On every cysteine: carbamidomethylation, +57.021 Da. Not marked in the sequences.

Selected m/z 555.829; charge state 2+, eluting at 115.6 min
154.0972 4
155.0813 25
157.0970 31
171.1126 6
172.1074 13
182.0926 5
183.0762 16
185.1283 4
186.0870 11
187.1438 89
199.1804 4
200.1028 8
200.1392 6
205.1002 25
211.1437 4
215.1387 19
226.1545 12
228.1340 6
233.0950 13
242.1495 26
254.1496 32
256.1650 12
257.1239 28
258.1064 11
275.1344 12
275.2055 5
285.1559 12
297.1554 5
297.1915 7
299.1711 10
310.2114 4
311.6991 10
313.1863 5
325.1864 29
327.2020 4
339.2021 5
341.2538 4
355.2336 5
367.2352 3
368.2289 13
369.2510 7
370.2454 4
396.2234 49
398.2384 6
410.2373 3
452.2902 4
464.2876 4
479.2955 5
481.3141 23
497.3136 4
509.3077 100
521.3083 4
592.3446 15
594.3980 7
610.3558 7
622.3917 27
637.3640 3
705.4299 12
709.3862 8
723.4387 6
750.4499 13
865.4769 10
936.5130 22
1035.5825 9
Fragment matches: a2 = 187.1438; b2 = 215.1387; y3-18 = 257.1239; y3-17 = 258.1064; y3 = 275.1344; b6-18 = 521.3083; b7-18 = 592.3446; b7 = 610.3558; b8-18 = 705.4299; b8 = 723.4387
Best hit: TLPGVAALIQAG
Confidence in the match: 0.90
Elemental formula: C50H87N13O15
Calculated monoisotopic mass: 1109.6445 Da
Explained intensity: 23%
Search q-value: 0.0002
Protein: Phosphoglycerate kinase (pgk, Q5LR94)
Protein's organism: Ruegeria pomeroyi
Measured neutral mass: 1109.643 Da
Order not shown by the fragments: T1-L2, P3-A7, Q10-G12
Probable second peptide in the scan: TMVANLVAGVTEGFKK/3 at m/z 555.64, with b2 = 233.0950; y2 = 275.2055; y4 = 479.2955; y6 = 709.3862; y8 = 865.4769; y9 = 936.5130; y10 = 1035.5825

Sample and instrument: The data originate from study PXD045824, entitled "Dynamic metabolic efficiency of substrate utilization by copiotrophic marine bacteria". Organisms in this study: Alteromonas macleodii and Ruegeria pomeroyi DSS-3. Experimental condition: strain: DSS-3; material: cells; medium: glucose + acetate. The digest was prepared with trypsin. Spectrometer: Orbitrap Fusion.